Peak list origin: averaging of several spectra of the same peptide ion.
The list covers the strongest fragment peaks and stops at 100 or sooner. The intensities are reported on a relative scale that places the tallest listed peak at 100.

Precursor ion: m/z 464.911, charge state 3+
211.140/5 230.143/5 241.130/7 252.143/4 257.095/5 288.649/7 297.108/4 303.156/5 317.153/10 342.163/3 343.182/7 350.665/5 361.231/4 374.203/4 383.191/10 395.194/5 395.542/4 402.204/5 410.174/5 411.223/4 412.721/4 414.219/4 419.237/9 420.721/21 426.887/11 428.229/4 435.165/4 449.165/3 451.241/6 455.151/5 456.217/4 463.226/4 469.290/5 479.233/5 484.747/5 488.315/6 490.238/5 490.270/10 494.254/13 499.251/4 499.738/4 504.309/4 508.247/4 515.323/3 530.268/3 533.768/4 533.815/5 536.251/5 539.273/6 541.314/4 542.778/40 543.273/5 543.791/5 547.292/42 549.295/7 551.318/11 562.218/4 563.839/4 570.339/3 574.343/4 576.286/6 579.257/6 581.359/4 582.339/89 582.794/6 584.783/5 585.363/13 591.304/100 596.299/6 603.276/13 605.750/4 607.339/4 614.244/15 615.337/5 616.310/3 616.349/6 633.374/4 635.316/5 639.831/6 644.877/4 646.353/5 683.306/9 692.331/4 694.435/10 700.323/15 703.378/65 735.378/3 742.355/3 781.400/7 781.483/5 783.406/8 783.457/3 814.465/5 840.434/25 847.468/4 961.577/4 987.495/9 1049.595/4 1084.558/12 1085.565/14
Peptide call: GGPPPFHGVGAPFR, almost certain
PTMs: none
Explained intensity: 46%
Backbone bonds with an ion: 10 of 13
Explained peaks: 419.237: y3, 490.270: y4, 547.292: y5, 646.353: y6, 703.378: y7, 840.434: y8, 420.721: y8 2+, 987.495: y9, 494.254: y9 2+, 1084.558: y10, 542.778: y10 2+, 591.304: y11 2+, 639.831: y12 2+, 426.887: y12 3+, 402.204: y3-NH3, 530.268: y5-NH3, 582.794: y11-NH3 2+, 479.233: PPFH internal, 536.251: PPFHG internal, 576.286: PPPFH internal, 635.316: PPFHGV internal, 543.273: y10 2+ 13C, 1085.565: y10 13C

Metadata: Material from Zea mays was analysed. MS2 fragmentation method: CID.